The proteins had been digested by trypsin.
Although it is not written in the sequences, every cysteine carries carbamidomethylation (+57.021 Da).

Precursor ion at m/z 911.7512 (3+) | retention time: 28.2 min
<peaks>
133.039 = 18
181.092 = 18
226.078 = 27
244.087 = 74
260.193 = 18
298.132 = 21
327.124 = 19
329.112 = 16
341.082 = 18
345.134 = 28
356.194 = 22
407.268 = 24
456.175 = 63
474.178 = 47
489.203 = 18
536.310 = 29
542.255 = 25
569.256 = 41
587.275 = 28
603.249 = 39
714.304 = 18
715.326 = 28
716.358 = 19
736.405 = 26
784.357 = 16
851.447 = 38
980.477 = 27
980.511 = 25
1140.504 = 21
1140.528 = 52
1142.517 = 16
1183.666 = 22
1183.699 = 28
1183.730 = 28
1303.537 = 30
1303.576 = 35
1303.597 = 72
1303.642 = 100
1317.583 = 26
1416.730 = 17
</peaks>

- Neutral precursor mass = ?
  First m/z − 1.00728, then × 3: 2732.232 Da.

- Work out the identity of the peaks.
  260.193 y2; 327.124 b3-18; 345.134 b3; 356.194 int. LNQ; 407.268 y3; 456.175 b4-18; 474.178 b4; 536.310 y4; 569.256 b5-18; 587.275 b5; 715.326 b6; 784.357 b7-18; 851.447 y7; 980.477 y8; 1140.528 y9; 1303.597 y10; 1317.583 b11

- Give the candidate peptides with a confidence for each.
  ETNEIQSCLNQIYCEDSLEFLK
Assignment confidence: very high

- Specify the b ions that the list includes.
  b3, b4, b5, b6 and b11.